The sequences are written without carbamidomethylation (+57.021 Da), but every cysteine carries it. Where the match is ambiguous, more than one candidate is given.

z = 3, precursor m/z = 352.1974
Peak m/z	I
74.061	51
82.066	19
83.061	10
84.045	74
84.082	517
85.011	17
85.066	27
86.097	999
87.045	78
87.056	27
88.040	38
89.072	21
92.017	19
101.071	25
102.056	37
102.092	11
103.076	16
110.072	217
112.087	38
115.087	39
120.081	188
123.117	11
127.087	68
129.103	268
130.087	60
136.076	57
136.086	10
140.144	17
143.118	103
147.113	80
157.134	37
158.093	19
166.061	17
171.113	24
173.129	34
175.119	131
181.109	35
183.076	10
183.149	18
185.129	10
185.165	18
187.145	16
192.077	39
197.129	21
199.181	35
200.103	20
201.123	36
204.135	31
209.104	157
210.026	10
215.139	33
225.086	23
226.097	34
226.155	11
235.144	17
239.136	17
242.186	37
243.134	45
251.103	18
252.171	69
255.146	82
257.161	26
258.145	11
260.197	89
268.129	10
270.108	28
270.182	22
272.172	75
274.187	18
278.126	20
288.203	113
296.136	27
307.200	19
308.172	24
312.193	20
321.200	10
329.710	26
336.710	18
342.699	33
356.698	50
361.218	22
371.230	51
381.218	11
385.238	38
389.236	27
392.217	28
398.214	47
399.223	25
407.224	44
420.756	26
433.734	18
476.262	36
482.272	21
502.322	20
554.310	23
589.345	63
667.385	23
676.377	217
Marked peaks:
175.12 → y1 +R
272.17 → y2 +P
476.26 → y4 +GF
589.35 → y5 +L
676.38 → y6 +S
407.22 → y7^2 +H
171.11 → b2 +AV
158.09 → y1-NH3
255.15 → y2-NH3
398.21 → y7-H2O^2
433.73 → y8-H2O^2
143.12 → a2
173.13 → internal SL-CO
181.11 → internal AH-CO
201.12 → internal SL
209.10 → internal AH
258.15 → internal SLG
278.13 → internal AHS-H2O
296.14 → internal AHS
308.17 → internal VAH
86.10 → imm. L/I
110.07 → imm. H
112.09 → imm. R-NH3
120.08 → imm. F
Putative peptide: AVAHSLGFPR
How sure: very strong
Formula: C48H75N15O12
Error: -1.5 ppm
Share of listed intensity explained: 47%
Bond coverage: 7 of 9
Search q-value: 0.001
Observed mass: 1053.570 Da

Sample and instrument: Digestion of the proteins employed trypsin. Acquisition details: instrument Q Exactive HF, fragmentation HCD.